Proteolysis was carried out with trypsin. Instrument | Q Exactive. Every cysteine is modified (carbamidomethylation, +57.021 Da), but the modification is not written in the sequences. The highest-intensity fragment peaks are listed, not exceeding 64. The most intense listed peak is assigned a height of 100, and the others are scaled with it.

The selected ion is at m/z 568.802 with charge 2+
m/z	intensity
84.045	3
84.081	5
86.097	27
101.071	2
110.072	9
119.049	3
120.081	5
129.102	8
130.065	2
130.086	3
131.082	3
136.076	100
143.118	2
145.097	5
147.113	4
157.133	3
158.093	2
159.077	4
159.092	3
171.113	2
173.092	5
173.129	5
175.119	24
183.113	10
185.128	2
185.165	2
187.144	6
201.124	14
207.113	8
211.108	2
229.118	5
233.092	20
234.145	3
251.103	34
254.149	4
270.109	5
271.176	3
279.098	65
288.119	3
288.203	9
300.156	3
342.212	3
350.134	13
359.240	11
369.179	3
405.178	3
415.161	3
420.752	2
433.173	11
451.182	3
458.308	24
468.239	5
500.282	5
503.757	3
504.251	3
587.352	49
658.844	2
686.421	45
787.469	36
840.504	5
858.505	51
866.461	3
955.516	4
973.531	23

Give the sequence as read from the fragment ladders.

Precursor neutral mass is 1135.589 Da (m/z 568.802, charge state 2+).

With water plus a proton (19.018) as the starting point, the y ladder from the C-terminus reads:
y1 175.119: +156.101 = R
y2 288.203: +113.084 = L/I
y3 359.240: +71.037 = A
y4 458.308: +99.068 = V
y5 587.352: +129.044 = E
y6 686.421: +99.069 = V
y7 787.469: +101.048 = T
y8 858.505: +71.036 = A
y9 973.531: +115.026 = D
How far from the last y ion to MH+? 163.07 = Y

b series, read from the N-terminus, beginning at a proton (1.007):
b2 279.098: +278.091 = possibly D + Y, or F + M, or M + M(+15.99) (order not shown)
b3 350.134: +71.036 = A
b4 451.182: +101.048 = T

Result: YDATVEVAIR, 1135.587 Da (calculated). The mass differences alone cannot distinguish L from I.

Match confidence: confident
Fragment matches:
imm(E-H2O)	84.045
imm(L/I)	86.097
imm(Y)	136.076
VA-CO internal	143.118
AT-CO internal	145.097
AI-CO internal	157.133
y1-NH3	158.093
VA internal	171.113
AT internal	173.092
TV-CO internal	173.129
y1	175.119
TV-H2O internal	183.113
AI internal	185.128
TV internal	201.124
VE-H2O internal	211.108
VE internal	229.118
a2	251.103
DAT-H2O internal	270.109
y2-NH3	271.176
b2	279.098
DAT internal	288.119
y2	288.203
EVA internal	300.156
y3-NH3	342.212
b3	350.134
y3	359.240
y8-H2O++	420.752
b4-H2O	433.173
b4	451.182
y4	458.308
y5	587.352
y6	686.421
y7	787.469
y8	858.505
y9-H2O	955.516
y9	973.531